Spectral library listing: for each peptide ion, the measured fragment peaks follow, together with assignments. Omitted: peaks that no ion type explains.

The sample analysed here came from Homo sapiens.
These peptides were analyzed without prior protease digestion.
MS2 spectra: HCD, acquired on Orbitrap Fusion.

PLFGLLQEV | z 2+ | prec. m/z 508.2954
84.0443 : 50 <imm(E-H2O)>
86.0963 : 85 <imm(L/I)>
101.0708 : 27 <imm(Q)>
102.0548 : 28 <imm(E)>
118.0862 : 72 <y1>
120.0807 : 10 <imm(F)>
183.1493 : 48 <a2>
199.1807 : 6 <internal LL-CO>
205.0973 : 5 <internal FG>
211.1443 : 37 <b2>
227.1756 : 5 <internal LL>
229.1185 : 82 <y2-H2O>
240.0980 : 5 <internal QE-H2O>
242.1502 : 16 <internal LQ>
247.1291 : 30 <y2>
258.1087 : 15 <internal QE>
318.1817 : 16 <internal LFG>
357.1772 : 16 <y3-H2O>
358.1610 : 6 <y3-NH3>
358.2128 : 18 <b3>
371.1928 : 11 <internal LQE>
375.1878 : 22 <y3>
387.2402 : 8 <a4>
415.2347 : 38 <b4>
431.2661 : 6 <internal LFGL>
488.2720 : 21 <y4>
499.2897 : 9 <prec-H2O(2+)>
500.3240 : 47 <a5>
528.3190 : 100 <b5>
613.4081 : 19 <a6>
641.4030 : 70 <b6>
751.4492 : 4 <b7-H2O>
752.4366 : 5 <b7-NH3>
769.4612 : 74 <b7>
881.4785 : 7 <b8-NH3>
898.5037 : 68 <b8>
Conf.: 99%

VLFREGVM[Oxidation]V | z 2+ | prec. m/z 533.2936
84.0448 : 10 <imm(E-H2O)>
86.0968 : 100 <imm(L/I)>
102.0556 : 6 <imm(E)>
118.0869 : 11 <y1>
120.0815 : 37 <imm(F)>
185.1662 : 37 <a2>
201.1250 : 17 <y2-CH4SO>
213.1615 : 24 <b2>
265.1237 : 22 <y2>
474.7561 : 37 <b8(2+)>
501.2966 : 18 <prec-CH4SO(2+)>
516.3362 : 6 <b4>
524.2907 : 11 <prec-H2O(2+)>
674.4034 : 10 <a6>
702.3981 : 17 <b6>
706.3618 : 7 <y6>
773.4741 : 27 <a7>
789.4335 : 32 <y7-CH4SO>
801.4686 : 55 <b7>
853.4312 : 66 <y7>
902.5167 : 10 <y8-CH4SO>
948.5053 : 9 <b8>
966.5154 : 12 <y8>
Conf.: 99%

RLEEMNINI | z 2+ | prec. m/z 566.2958
84.0444 : 9 <imm(E-H2O)>
86.0964 : 100 <imm(L/I)>
87.0553 : 13 <imm(N)>
104.0528 : 7 <imm(M)>
132.1019 : 15 <y1>
228.1344 : 13 <y2-H2O>
229.1184 : 19 <y2-NH3>
246.1451 : 34 <y2>
399.2353 : 8 <b3>
443.7263 : 11 <b7(2+)>
500.2826 : 5 <a4>
500.7475 : 12 <b8(2+)>
511.2508 : 3 <b4-NH3>
528.2767 : 22 <b4>
557.2921 : 6 <prec-H2O(2+)>
557.7824 : 15 <prec-NH3(2+)>
631.3226 : 4 <a5>
659.3175 : 18 <b5>
745.3652 : 14 <a6>
756.3336 : 7 <b6-NH3>
773.3597 : 70 <b6>
858.4487 : 22 <a7>
886.4442 : 50 <b7>
1000.4859 : 18 <b8>
Conf.: 99%

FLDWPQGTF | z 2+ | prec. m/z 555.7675
84.0448 : 17 <imm(Q-NH3)>
86.0968 : 85 <imm(L/I)>
101.0713 : 10 <imm(Q)>
120.0814 : 100 <imm(F)>
159.0926 : 11 <imm(W)>
166.0873 : 41 <y1>
201.1247 : 21 <internal LD-CO>
226.1200 : 16 <internal PQ>
229.1201 : 9 <internal LD>
233.1665 : 28 <a2>
261.1616 : 14 <b2>
267.1357 : 6 <y2>
274.1202 : 6 <internal DW-CO>
302.1153 : 5 <internal DW>
324.1577 : 5 <y3>
376.1896 : 20 <b3>
531.2607 : 11 <y5-H2O>
534.2753 : 17 <a4>
546.7663 : 24 <prec-H2O(2+)>
549.2716 : 54 <y5>
562.2708 : 25 <b4>
787.3820 : 7 <b6>
832.3677 : 7 <y7-H2O>
844.4044 : 6 <b7>
945.4525 : 12 <b8>
Conf.: 99%

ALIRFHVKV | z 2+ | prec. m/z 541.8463
84.0807 : 88 <imm(K-NH3)>
86.0963 : 100 <imm(L/I)>
101.1072 : 4 <imm(K)>
110.0712 : 49 <imm(H)>
120.0807 : 5 <imm(F)>
157.1336 : 90 <a2>
185.1286 : 41 <b2>
228.1707 : 5 <y2-H2O>
229.1547 : 7 <y2-NH3>
246.1814 : 22 <y2>
369.7244 : 9 <b6(2+)>
454.3136 : 12 <b4>
483.3057 : 14 <b8(2+)>
573.3880 : 6 <a5>
601.3837 : 6 <b5>
710.4457 : 18 <a6>
738.4410 : 39 <b6>
809.5139 : 30 <a7>
837.5084 : 39 <b7>
Conf.: 99%

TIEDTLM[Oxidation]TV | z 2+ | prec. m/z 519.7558
84.0443 : 4 <imm(E-H2O)>
86.0963 : 43 <imm(L/I)>
118.0862 : 17 <y1>
187.1442 : 100 <a2>
201.1235 : 7 <y2-H2O>
215.1392 : 35 <b2>
219.1341 : 41 <y2>
227.0663 : 4 <internal ED-H2O>
245.0770 : 4 <internal ED>
249.0905 : 6 <internal M[Oxidation]T>
328.1141 : 9 <internal EDT-H2O>
344.1820 : 5 <b3>
346.1244 : 6 <internal EDT>
348.1588 : 16 <y3-H2O>
366.1694 : 9 <y3>
441.1984 : 6 <b4-H2O>
459.2082 : 5 <b4>
487.7519 : 3 <prec-CH4SO(2+)>
510.7499 : 58 <prec-H2O(2+)>
542.2458 : 7 <b5-H2O>
560.2549 : 6 <b5>
655.3297 : 7 <b6-H2O>
673.3392 : 9 <b6>
760.3678 : 3 <y7-CH4SO>
802.3641 : 11 <b7-H2O>
806.3590 : 24 <y7-H2O>
820.3743 : 19 <b7>
824.3695 : 11 <y7>
903.4111 : 6 <b8-H2O>
921.4221 : 9 <b8>
Conf.: 99%